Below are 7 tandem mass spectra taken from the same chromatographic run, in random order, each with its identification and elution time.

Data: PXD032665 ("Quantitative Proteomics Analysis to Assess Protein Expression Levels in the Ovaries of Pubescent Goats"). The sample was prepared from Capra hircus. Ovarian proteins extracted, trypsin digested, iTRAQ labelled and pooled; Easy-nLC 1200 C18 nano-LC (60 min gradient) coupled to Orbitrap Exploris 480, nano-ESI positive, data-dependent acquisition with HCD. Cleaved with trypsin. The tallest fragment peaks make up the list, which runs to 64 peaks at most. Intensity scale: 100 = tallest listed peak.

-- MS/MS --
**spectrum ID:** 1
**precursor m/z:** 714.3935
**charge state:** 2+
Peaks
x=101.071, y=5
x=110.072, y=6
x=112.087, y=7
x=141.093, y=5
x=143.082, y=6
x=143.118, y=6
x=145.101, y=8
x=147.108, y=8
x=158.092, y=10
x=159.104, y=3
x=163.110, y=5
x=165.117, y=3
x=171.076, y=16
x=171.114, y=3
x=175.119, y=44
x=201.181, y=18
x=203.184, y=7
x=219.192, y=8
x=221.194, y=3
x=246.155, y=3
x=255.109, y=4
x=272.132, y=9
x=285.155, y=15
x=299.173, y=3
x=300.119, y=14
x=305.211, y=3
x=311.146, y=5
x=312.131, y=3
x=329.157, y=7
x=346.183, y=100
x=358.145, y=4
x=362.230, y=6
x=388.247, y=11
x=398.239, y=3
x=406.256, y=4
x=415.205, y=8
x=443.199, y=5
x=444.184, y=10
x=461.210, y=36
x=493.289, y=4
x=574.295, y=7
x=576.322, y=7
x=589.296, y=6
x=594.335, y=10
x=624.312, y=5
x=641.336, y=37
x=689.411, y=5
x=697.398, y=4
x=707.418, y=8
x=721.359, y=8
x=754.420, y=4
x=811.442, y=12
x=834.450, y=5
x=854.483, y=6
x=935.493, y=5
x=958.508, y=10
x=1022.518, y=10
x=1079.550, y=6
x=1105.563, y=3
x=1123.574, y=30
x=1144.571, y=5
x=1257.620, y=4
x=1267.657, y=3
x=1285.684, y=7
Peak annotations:
- 175.12: y1
- 346.18: y3
- 461.21: y4
- 574.30: y5
- 721.36: y6
- 834.45: y7
- 935.49: y8
- 1022.52: y9
- 406.26: b1
- 493.29: b2
- 594.34: b3
- 707.42: b4
- 854.48: b5
- 158.09: y1-NH3
- 272.13: y2-NH3
- 329.16: y3-NH3
- 443.20: y4-H2O
- 444.18: y4-NH3
- 576.32: b3-H2O
- 689.41: b4-H2O
- 112.09: imm(R-NH3)
- 305.21: intact tag
Interpretation: (+304.21)-TSTIFLN(+0.98)GNR
Probability: 99%
Alternative assignments: none
RT: 38.5 min

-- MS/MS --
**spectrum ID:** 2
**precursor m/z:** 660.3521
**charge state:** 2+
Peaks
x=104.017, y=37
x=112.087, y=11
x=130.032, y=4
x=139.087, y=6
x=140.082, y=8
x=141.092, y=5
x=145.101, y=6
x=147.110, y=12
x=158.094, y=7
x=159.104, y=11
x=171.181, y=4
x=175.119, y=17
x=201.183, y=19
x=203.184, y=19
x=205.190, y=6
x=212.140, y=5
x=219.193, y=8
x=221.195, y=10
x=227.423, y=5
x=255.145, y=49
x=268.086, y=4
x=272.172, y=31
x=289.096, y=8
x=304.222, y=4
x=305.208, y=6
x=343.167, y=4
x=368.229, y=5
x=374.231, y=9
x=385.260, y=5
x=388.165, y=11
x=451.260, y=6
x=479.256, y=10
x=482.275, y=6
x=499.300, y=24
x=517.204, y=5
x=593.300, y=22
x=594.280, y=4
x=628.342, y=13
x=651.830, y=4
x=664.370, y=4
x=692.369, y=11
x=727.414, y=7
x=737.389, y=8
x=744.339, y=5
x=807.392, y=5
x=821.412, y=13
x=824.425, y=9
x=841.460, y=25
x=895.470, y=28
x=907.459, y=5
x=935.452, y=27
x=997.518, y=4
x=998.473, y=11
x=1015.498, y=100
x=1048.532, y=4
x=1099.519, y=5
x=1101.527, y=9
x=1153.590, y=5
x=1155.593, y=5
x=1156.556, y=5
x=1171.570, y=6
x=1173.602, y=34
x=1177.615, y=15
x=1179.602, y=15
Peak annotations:
- 175.12: y1
- 272.17: y2
- 385.26: y3
- 499.30: y4
- 628.34: y5
- 727.41: y6
- 841.46: y7
- 479.26: b1
- 593.30: b2
- 692.37: b3
- 821.41: b4
- 935.45: b5
- 1048.53: b6
- 158.09: y1-NH3
- 255.15: y2-NH3
- 368.23: y3-NH3
- 482.28: y4-NH3
- 824.43: y7-NH3
- 451.26: a1
- 664.37: a3
- 907.46: a5
- 651.83: precursor-NH3++
- 112.09: imm(R-NH3)
Interpretation: (+304.21)-C(+71.04)NVENLPR
Probability: 90%
Alternative assignments: none
RT: 29.0 min

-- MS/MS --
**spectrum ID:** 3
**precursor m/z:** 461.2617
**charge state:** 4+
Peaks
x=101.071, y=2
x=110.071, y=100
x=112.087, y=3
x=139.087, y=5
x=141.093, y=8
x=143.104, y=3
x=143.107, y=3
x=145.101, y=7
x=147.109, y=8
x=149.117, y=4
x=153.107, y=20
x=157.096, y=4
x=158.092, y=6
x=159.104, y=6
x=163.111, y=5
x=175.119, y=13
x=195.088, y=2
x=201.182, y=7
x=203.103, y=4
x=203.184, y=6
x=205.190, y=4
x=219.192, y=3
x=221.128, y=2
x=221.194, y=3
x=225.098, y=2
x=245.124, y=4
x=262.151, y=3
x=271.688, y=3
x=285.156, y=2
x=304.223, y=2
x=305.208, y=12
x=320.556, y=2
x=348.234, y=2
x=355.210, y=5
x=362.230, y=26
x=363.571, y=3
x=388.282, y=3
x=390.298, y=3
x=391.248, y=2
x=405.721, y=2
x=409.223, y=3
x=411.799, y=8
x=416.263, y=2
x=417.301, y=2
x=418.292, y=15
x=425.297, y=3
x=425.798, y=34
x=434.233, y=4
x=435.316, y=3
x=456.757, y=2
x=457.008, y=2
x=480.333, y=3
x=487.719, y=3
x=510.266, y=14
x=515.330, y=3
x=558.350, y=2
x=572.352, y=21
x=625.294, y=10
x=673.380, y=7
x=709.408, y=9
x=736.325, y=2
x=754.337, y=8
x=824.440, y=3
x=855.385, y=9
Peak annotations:
- 175.12: y1
- 262.15: y2
- 409.22: y3
- 510.27: y4
- 625.29: y5
- 754.34: y6
- 855.39: y7
- 418.29: b1
- 425.80: b2++
- 363.57: b4+++
- 158.09: y1-NH3
- 245.12: y2-NH3
- 736.33: y6-H2O
- 487.72: y8-H2O++
- 390.30: a1
- 456.76: precursor-H2O++++
- 457.01: precursor-NH3++++
- 110.07: imm(H)
- 112.09: imm(R-NH3)
Interpretation: (+304.21)-LK(+304.21)HTEN(+0.98)TFSR
Probability: 99%
Alternative assignments: none
RT: 26.2 min

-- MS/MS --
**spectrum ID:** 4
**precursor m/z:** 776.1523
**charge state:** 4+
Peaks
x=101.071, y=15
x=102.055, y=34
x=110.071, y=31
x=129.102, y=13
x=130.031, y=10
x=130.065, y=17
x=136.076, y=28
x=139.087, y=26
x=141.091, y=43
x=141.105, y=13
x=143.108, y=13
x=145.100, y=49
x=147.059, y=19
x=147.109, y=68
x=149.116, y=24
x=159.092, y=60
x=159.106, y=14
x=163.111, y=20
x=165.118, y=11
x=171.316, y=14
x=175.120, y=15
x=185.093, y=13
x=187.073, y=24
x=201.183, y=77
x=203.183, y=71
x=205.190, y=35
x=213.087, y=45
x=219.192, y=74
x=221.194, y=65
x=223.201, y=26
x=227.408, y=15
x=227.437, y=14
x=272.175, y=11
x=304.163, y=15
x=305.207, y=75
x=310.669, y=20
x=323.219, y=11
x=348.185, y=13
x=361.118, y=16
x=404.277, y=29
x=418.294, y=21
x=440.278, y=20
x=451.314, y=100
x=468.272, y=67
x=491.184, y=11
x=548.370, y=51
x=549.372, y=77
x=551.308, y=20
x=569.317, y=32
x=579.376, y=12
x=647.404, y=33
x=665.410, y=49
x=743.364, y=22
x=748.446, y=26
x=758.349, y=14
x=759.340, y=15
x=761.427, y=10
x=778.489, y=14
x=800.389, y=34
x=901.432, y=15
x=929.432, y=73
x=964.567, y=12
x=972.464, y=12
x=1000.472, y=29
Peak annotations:
- 451.31: y1
- 665.41: y3
- 778.49: y4
- 964.57: y5
- 468.27: b1
- 569.32: b2
- 743.36: b3
- 800.39: b4
- 929.43: b5
- 1000.47: b6
- 647.40: y3-H2O
- 551.31: b2-H2O
- 440.28: a1
- 901.43: a5
- 972.46: a6
- 101.07: imm(Q)
- 102.06: imm(E)
- 136.08: imm(Y)
- 159.09: imm(W)
Interpretation: (+304.21)-YTC(+71.04)GEAPDYDK(+304.21)SQWLDVK(+304.21)
Probability: 90%
Alternative assignments: none
RT: 42.4 min

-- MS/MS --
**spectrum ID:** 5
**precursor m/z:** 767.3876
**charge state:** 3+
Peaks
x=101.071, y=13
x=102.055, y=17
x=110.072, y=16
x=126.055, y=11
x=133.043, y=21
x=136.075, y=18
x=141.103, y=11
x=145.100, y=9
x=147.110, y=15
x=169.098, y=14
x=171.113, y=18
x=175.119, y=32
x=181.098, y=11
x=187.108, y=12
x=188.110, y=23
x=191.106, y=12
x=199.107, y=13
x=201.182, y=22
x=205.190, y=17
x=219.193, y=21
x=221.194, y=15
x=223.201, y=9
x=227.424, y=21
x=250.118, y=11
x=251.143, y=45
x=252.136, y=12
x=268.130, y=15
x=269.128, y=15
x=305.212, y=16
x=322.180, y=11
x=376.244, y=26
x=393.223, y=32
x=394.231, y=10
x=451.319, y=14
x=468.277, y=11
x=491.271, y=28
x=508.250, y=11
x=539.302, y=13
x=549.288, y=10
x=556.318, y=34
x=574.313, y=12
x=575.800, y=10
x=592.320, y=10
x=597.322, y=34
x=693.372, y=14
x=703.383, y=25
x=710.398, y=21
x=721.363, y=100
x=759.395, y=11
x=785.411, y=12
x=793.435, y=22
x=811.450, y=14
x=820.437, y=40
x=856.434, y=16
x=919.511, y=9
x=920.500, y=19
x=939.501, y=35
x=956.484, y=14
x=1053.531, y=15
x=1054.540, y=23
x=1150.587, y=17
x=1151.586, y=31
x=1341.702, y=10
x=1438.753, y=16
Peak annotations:
- 175.12: y1
- 393.22: y3
- 508.25: y4
- 956.48: y8
- 1053.53: y9
- 575.80: y10++
- 376.24: b1
- 491.27: b2
- 592.32: b3
- 721.36: b4
- 820.44: b5
- 919.51: b6
- 1150.59: b8
- 574.31: b3-H2O
- 693.37: a4
- 102.06: imm(E)
- 133.04: imm(C(cam))
- 136.08: imm(Y)
- 305.21: intact tag
Interpretation: (+304.21)-ADTEVVC(+57.02)APPTAYIDFAR
Probability: 99%
Alternative assignments: none
RT: 50.9 min

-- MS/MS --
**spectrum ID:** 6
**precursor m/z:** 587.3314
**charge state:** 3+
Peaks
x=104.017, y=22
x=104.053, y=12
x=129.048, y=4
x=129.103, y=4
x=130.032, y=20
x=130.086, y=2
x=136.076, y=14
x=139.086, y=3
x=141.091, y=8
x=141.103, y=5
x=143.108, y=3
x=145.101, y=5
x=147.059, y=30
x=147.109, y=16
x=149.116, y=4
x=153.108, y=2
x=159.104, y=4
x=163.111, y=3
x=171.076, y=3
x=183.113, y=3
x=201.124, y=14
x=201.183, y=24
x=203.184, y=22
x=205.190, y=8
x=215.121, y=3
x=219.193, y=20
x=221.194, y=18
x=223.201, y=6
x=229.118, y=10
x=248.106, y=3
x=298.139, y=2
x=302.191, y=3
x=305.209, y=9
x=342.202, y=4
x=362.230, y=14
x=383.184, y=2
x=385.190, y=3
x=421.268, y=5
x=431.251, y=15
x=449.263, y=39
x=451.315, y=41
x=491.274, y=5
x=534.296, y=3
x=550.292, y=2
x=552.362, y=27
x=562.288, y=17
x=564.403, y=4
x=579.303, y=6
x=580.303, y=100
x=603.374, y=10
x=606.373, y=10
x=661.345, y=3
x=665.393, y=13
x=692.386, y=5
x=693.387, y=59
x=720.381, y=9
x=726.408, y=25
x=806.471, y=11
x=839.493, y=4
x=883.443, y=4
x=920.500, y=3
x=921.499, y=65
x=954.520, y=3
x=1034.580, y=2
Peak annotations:
- 451.32: y1
- 552.36: y2
- 726.41: y3
- 839.49: y4
- 954.52: y5
- 362.23: b1
- 449.26: b2
- 580.30: b3
- 693.39: b4
- 806.47: b5
- 921.50: b6
- 1034.58: b7
- 431.25: b2-H2O
- 562.29: b3-H2O
- 421.27: a2
- 665.39: a4
- 201.12: int LD-CO
- 229.12: int LD
- 342.20: int ILD
- 104.05: imm(M)
- 305.21: intact tag
Interpretation: (+304.21)-GSMILDIC(+71.04)TK(+304.21)
Probability: 90%
Alternative assignments: none
RT: 45.3 min

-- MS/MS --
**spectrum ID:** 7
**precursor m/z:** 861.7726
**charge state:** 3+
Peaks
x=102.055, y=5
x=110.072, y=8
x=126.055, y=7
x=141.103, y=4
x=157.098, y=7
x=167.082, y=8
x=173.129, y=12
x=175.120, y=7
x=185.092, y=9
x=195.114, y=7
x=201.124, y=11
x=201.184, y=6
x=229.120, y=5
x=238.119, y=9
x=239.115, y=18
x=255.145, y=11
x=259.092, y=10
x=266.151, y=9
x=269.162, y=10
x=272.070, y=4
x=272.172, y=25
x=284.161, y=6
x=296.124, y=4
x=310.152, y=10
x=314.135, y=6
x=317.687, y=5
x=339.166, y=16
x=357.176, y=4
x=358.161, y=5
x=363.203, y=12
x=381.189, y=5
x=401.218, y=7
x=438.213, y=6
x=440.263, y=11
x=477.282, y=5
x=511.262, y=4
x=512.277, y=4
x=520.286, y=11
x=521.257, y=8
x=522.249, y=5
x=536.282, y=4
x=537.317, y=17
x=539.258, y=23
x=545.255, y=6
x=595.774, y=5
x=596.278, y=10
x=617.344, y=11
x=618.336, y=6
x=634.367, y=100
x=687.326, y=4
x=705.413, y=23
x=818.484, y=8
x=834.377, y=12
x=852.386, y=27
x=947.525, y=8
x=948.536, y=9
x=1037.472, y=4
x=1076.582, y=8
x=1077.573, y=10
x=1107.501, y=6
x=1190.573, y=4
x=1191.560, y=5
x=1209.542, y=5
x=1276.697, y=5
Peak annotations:
- 175.12: y1
- 272.17: y2
- 440.26: y4
- 537.32: y5
- 269.16: y5++
- 634.37: y6
- 317.69: y6++
- 705.41: y7
- 818.48: y8
- 947.53: y9
- 1076.58: y10
- 1276.70: y12
- 239.12: b2
- 310.15: b3
- 381.19: b4
- 438.21: b5
- 539.26: b6
- 852.39: b9
- 1107.50: b12
- 255.15: y2-NH3
- 520.29: y5-NH3
- 617.34: y6-NH3
- 521.26: b6-H2O
- 834.38: b9-H2O
- 545.26: b12-H2O++
- 595.77: b13-H2O++
- 511.26: a6
- 157.10: int PS-CO
- 167.08: int PS-H2O
- 173.13: int TV-CO
- 185.09: int PS
- 195.11: int PP
- 201.12: int TV
- 229.12: int VE
- 259.09: int EE
- 266.15: int APP
- 296.12: int PSE-H2O
- 314.14: int PSE
- 357.18: int PSAT
- 358.16: int VEE
- 363.20: int APPP
- 102.06: imm(E)
- 110.07: imm(H)
- 948.54: y9 isotope
Interpretation: THAAGTPSEPSATVTVEELAPPPAPR
Probability: 99%
Alternative assignments: none
RT: 40.2 min